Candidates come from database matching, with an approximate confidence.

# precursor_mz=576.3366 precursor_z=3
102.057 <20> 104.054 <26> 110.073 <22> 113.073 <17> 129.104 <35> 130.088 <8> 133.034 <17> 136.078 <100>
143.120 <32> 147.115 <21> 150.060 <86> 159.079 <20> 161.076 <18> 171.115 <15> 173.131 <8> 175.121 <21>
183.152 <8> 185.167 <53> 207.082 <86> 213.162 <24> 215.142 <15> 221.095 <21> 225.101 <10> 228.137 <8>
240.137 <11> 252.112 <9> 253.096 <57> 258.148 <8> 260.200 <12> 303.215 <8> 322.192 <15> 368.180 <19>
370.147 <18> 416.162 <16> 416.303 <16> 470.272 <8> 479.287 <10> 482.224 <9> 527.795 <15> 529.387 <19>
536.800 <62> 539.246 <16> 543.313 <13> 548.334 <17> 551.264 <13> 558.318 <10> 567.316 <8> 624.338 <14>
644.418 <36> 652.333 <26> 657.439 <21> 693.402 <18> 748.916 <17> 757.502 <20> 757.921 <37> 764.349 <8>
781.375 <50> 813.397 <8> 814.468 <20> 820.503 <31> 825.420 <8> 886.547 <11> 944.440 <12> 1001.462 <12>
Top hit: VLEKNEQELDILKR (prob. 99%)
Modified residues: none
Calculated mass: 1725.9625 Da
Error: +14.7 ppm
Share of listed intensity explained: 24%
Bonds covered: 10 of 13
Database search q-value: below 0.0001
Protein match: Asparagine--tRNA ligase (asnS, A0A9Q3SYT0)
Protein's organism: Leuconostoc gasicomitatum
Measured neutral mass: 1725.988 Da
Residues whose order the peaks leave open: K4-Q7
Annotation:
175.121	y1
303.215	y2
416.303	y3
529.387	y4
644.418	y5
757.502	y6
886.547	y7
693.402	y11^2
757.921	y12^2
814.468	y13^2
543.313	y13^3
213.162	b2
748.916	y12-18^2
567.316	b5-17
185.167	a2
102.057	imm E

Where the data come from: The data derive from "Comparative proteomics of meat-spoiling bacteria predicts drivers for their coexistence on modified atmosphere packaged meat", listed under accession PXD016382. Sample details: material: bacterial cells; medium: meat simulation medium; time: exponential growth phase. Peptides were generated by digestion with trypsin. MS instrument: Q Exactive HF-X | fragmentation: HCD.